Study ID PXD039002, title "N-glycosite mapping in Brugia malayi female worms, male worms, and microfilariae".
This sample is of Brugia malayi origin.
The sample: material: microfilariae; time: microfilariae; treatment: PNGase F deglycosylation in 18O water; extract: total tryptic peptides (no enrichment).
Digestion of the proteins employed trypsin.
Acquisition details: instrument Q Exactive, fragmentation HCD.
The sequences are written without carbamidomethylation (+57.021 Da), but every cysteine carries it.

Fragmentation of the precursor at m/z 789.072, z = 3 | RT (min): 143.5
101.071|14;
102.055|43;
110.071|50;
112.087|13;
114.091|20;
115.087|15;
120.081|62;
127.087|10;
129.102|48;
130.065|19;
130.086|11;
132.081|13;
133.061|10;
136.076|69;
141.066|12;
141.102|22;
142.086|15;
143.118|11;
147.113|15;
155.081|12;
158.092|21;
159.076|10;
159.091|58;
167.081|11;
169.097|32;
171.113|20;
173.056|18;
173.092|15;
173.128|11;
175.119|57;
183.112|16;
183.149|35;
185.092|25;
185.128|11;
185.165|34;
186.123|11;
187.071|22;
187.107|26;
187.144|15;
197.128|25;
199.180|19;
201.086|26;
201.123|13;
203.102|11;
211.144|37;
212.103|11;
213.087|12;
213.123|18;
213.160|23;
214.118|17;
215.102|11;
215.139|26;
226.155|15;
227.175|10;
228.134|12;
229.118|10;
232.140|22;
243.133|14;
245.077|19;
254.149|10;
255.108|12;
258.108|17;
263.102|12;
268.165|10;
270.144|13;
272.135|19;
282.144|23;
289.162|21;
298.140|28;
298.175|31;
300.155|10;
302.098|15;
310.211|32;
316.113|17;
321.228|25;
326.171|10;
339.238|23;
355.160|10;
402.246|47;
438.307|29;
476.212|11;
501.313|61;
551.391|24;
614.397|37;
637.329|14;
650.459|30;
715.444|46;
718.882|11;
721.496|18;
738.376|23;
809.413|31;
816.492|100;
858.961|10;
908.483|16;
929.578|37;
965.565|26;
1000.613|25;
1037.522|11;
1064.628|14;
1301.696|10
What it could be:
#1 FDVNVTELPAEIEVATYIEGR - 90%
Mods: none | Theoretical neutral mass: 2364.1849 Da | Bonds covered: 9 of 20 | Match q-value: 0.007 | Species: Brugia malayi | Neutral mass: 2364.194 Da | Order not shown by the fragments: F1-D2, V3-N4, V5-I12, Y17-E19
Marked peaks: y1 (175.119) | y2 (232.140) | y5 (637.329) | y6 (738.376) | y7 (809.413) | y8 (908.483) | y9 (1037.522) | b2 (263.102) | b4 (476.212) | y1-NH3 (158.092) | imm. E (102.055) | imm. R-NH3 (112.087) | imm. F (120.081) | imm. Y (136.076)